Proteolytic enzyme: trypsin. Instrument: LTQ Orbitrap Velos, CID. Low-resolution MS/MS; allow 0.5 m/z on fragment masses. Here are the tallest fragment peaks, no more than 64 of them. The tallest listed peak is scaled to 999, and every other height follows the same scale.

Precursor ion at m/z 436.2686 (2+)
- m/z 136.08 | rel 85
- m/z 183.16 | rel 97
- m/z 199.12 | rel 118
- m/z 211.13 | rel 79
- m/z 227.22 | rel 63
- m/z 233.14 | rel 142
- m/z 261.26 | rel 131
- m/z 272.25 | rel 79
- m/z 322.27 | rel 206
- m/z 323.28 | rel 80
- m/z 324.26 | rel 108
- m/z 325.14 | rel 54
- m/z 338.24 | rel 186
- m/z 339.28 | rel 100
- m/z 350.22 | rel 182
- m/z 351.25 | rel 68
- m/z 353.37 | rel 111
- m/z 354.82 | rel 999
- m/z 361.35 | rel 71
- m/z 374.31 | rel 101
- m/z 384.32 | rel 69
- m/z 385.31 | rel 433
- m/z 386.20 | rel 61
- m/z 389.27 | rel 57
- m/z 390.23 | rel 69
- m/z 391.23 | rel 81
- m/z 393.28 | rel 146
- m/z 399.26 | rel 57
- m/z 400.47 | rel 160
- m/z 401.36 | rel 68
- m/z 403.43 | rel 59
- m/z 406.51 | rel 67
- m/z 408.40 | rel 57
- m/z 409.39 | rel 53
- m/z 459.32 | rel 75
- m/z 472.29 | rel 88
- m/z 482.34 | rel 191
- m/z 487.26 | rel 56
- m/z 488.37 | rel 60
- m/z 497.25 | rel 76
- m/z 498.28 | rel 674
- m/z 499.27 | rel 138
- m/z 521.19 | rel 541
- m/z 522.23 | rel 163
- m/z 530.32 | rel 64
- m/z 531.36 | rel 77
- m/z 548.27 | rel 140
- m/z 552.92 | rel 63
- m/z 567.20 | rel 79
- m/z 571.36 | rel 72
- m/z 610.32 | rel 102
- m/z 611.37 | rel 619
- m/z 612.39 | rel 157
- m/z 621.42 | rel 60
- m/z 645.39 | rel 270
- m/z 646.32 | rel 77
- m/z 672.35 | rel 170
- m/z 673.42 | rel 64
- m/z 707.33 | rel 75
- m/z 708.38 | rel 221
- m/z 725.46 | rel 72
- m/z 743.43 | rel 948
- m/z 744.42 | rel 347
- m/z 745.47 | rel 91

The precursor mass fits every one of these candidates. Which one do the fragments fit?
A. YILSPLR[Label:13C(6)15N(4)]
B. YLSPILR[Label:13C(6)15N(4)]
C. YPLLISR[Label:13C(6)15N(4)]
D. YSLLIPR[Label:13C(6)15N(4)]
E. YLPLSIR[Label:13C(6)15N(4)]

C, which is YPLLISR[Label:13C(6)15N(4)]. b and y ions matched to peaks: 4 for A, 2 for B, 9 for C, 3 for D and 6 for E.

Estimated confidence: 0.99
Annotation: 233.14 is a2, 272.25 is y2, 354.82 is y6^2, 374.31 is b3, 385.31 is y3, 386.20 is y3 iso1, 487.26 is b4, 498.28 is y4, 499.27 is y4 iso1, 611.37 is y5, 612.39 is y5 iso1, 708.38 is y6